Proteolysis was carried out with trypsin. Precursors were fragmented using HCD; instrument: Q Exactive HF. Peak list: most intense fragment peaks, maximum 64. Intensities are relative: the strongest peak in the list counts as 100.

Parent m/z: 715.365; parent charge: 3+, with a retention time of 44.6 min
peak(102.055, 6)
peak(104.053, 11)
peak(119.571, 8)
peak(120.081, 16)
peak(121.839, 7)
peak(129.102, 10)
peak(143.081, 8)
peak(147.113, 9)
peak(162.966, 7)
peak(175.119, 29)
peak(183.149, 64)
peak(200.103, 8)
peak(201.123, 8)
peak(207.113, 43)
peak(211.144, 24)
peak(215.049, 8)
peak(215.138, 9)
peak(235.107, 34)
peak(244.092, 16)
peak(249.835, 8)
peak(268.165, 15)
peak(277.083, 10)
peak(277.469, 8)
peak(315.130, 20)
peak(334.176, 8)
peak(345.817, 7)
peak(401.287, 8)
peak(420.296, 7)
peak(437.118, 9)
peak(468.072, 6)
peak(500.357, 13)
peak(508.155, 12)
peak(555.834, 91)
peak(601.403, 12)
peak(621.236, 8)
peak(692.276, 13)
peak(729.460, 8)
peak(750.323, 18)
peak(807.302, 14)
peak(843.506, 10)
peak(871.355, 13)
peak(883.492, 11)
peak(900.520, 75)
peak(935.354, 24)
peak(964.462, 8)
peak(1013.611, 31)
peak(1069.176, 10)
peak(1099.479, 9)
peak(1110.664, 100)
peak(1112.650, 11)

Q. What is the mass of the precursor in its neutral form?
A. Applying (m/z − 1.00728) × 3 yields 2143.073 Da.

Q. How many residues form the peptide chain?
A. It has 20 residues.

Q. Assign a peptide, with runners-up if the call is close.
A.
1. AC[Carbamidomethyl]EM[Oxidation]LADAGVPLGNQTVLLR [confident, 99%]

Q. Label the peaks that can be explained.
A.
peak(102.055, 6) imm(E)
peak(104.053, 11) imm(M)
peak(119.571, 8) ?
peak(120.081, 16) ?
peak(121.839, 7) ?
peak(129.102, 10) ?
peak(143.081, 8) ?
peak(147.113, 9) ?
peak(162.966, 7) ?
peak(175.119, 29) y1
peak(183.149, 64) int(PL-CO)
peak(200.103, 8) ?
peak(201.123, 8) int(TV)
peak(207.113, 43) ?
peak(211.144, 24) int(PL)
peak(215.049, 8) ?
peak(215.138, 9) ?
peak(235.107, 34) ?
peak(244.092, 16) int(DAG)
peak(249.835, 8) ?
peak(268.165, 15) int(PLG)
peak(277.083, 10) int(EM[Oxidation])
peak(277.469, 8) ?
peak(315.130, 20) int(ADAG)
peak(334.176, 8) ?
peak(345.817, 7) ?
peak(401.287, 8) y3
peak(420.296, 7) ?
peak(437.118, 9) int(C[Carbamidomethyl]EM[Oxidation])
peak(468.072, 6) ?
peak(500.357, 13) y4
peak(508.155, 12) b4
peak(555.834, 91) y10^2+
peak(601.403, 12) y5
peak(621.236, 8) b5
peak(692.276, 13) b6
peak(729.460, 8) y6
peak(750.323, 18) ?
peak(807.302, 14) b7
peak(843.506, 10) y7
peak(871.355, 13) ?
peak(883.492, 11) y8-NH3
peak(900.520, 75) y8
peak(935.354, 24) b9
peak(964.462, 8) ?
peak(1013.611, 31) y9
peak(1069.176, 10) ?
peak(1099.479, 9) ?
peak(1110.664, 100) y10
peak(1112.650, 11) ?

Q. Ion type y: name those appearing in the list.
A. y1, y3, y4, y5, y6, y7, y8, y9 and y10.